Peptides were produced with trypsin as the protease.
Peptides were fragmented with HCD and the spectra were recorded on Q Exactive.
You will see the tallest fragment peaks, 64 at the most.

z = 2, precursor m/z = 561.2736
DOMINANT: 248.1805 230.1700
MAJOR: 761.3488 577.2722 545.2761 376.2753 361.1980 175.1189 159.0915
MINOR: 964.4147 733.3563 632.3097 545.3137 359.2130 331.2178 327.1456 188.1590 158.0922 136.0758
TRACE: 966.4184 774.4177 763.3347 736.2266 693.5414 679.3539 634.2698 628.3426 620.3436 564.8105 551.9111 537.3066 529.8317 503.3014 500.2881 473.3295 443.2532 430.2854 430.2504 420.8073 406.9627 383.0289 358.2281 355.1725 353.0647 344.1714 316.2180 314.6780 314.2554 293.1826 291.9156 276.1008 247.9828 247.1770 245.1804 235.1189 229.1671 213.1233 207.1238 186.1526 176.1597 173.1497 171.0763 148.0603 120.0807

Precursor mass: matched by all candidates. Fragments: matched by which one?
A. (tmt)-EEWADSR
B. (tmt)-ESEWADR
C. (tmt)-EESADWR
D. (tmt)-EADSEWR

(tmt)-EADSEWR, candidate D.

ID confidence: high, 98%
Fragment annotation: 230.17: whole tag; 361.20: y2; 175.12: y1; 577.27: y4; 761.35: b5; 545.28: b3; 159.09: W immonium; 733.36: a5; 632.31: b4; 158.09: y1-NH3; 331.22: a1; 359.21: b1; 344.17: y2-NH3; 763.33: y6; 430.25: b2